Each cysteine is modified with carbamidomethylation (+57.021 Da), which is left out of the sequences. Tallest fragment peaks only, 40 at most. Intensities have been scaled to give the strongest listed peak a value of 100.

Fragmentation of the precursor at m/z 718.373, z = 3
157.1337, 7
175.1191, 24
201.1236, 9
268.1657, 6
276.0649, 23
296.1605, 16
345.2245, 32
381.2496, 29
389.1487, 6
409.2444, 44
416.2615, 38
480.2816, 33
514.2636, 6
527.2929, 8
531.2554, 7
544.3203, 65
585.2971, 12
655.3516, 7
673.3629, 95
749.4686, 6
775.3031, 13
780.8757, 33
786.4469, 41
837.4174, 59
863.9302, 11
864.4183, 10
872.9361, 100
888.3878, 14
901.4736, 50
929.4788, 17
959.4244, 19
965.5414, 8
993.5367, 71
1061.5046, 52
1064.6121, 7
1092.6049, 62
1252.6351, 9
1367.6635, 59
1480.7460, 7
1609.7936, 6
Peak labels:
mz,ion
175.1191,y(1)
345.2245,y(3)
416.2615,y(4)
544.3203,y(5)
673.3629,y(6)
786.4469,y(7)
901.4736,y(8)
1061.5046,y(9)
531.2554,y(9)^2+
780.8757,y(13)^2+
837.4174,y(14)^2+
872.9361,y(15)^2+
929.4788,y(16)^2+
296.1605,b(3)
409.2444,b(4)
480.2816,b(5)
749.4686,b(7)
993.5367,b(9)
1092.6049,b(10)
1252.6351,b(11)
1367.6635,b(12)
1480.7460,b(13)
1609.7936,b(14)
527.2929,y(5)-NH3
655.3516,y(6)-H2O
863.9302,y(15)-H2O^2+
864.4183,y(15)-NH3^2+
268.1657,a(3)
381.2496,a(4)
965.5414,a(9)
1064.6121,a(10)
276.0649,internal CD
389.1487,internal EVC
514.2636,internal IRDE
Match: (-17.03)-QLALAIRDEVCDLEQAGIR
Match probability: 99%
Runners-up: none found
Molecular formula: C91H153N27O31S
Cleavages seen: 14 of 18
Protein match: 5-methyltetrahydropteroyltriglutamate--homocysteine methyltransferase (metE, Q0K0V6)
Position in protein: 577-595
Protein's organism: Cupriavidus necator
Observed mass: 2152.097 Da
Residues whose order the peaks leave open: Q1-A3, D8-E9, G17-I18

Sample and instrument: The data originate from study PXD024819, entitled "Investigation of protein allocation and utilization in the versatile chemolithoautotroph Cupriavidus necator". Derived from Cupriavidus necator H16. Conditions of this sample: strain: H16 (DSM 428); genome: GCA_000009285.2; material: whole cells; setting: chemostat steady state; medium: minimal medium, ammonium limitation (fructose carbon source); dilution rate: 0.25 per hour. Proteolysis: trypsin. Spectra from Q Exactive HF, fragmentation method HCD.